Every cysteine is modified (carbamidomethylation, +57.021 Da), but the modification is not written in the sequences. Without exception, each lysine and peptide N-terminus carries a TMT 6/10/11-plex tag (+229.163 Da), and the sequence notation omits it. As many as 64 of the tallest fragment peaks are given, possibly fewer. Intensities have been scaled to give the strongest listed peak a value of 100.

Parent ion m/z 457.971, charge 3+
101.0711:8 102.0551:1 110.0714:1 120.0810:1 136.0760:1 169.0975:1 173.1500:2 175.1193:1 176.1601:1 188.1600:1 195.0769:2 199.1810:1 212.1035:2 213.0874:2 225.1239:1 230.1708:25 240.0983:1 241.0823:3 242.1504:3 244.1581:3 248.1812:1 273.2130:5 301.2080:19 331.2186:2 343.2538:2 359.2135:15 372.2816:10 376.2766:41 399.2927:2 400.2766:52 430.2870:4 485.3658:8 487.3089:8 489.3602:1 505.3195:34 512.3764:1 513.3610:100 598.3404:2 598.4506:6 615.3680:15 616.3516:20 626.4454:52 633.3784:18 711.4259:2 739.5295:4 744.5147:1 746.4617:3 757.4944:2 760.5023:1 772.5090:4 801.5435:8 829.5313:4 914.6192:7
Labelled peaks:
376.2766	y1 +K
505.3195	y2 +E
633.3784	y3 +Q
746.4617	y4 +L
301.2080	b1 +A
400.2766	b2 +V
513.3610	b3 +L
626.4454	b4 +L
739.5295	b5 +L
487.3089	y2-18
244.1581	y2-18^2+
615.3680	y3-18
616.3516	y3-17
273.2130	a1
372.2816	a2
485.3658	a3
598.4506	a4
242.1504	internal LQ
101.0711	imm Q
102.0551	imm E
230.1708	cleaved tag
Leading candidate: AVLLLQEK
Assignment confidence: very strong, 99%
Close rivals: nothing close
Mods: only the fixed ones | Chemical formula: C58[13C]8H116N12[15N]2O16 | Share of listed intensity explained: 84% | Bond coverage: 7 of 7 | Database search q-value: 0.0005 | Protein match: Lanosterol synthase (LSS, P48449) | Observed mass: 1370.891 Da | Order not shown by the fragments: none

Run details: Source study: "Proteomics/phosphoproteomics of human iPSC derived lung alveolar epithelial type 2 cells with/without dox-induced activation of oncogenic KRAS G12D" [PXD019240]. Origin (species): Homo sapiens. Sample details: strain: iPSC line with NKX2-1 GFP and SFTPC tdTomato reporters; material: iPSC-derived alveolar epithelial type 2 cells; genotype: doxycycline-inducible KRAS G12D in AAVS1; extract: whole proteome; tmt mix: doxycycline vs vehicle. The proteins were cleaved with trypsin. The mass spectrometer used for acquisition was Q Exactive HF-X. The peak lists were processed by MaxQuant, which moves fragments of known charge to their 1+ m/z.